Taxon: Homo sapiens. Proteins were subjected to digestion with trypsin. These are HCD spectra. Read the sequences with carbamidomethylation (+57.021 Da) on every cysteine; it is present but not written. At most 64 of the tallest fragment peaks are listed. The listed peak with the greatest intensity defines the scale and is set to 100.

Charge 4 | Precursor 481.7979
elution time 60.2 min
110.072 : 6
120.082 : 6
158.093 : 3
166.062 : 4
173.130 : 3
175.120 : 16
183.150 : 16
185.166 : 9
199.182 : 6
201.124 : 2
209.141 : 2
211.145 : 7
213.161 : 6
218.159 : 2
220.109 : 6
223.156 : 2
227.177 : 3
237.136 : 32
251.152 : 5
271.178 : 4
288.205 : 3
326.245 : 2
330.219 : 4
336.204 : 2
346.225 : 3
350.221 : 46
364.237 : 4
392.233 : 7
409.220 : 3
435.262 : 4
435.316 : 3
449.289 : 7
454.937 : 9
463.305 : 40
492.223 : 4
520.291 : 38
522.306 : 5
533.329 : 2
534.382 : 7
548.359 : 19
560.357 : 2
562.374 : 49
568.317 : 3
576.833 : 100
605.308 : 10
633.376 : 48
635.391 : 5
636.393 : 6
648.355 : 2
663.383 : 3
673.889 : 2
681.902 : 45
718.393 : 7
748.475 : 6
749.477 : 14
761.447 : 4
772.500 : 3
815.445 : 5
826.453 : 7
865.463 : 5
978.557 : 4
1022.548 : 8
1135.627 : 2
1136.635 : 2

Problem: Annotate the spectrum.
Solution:
mz,ion
175.12,y1
288.21,y2
548.36,y4
663.38,y5
826.45,y6
520.29,y8(2+)
576.83,y9(2+)
633.38,y10(2+)
681.90,y11(2+)
454.94,y11(3+)
237.14,b2
350.22,b3
463.31,b4
562.37,b5
330.22,b6(2+)
158.09,y1-NH3
271.18,y2-NH3
1022.55,y8-NH3
1135.63,y9-NH3
568.32,y9-NH3(2+)
209.14,a2
534.38,a5
183.15,PL-CO internal
185.17,LV-CO internal
199.18,IL-CO internal
211.15,PL internal
213.16,LV internal
223.16,HI-CO internal
227.18,IL internal
251.15,HI internal
326.25,ILV internal
364.24,HIL internal
492.22,GRYD internal
110.07,imm(H)
120.08,imm(F)
1136.64,y9-NH3 13C

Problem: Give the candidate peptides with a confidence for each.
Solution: VHILVPLIGRYDIFLR 99%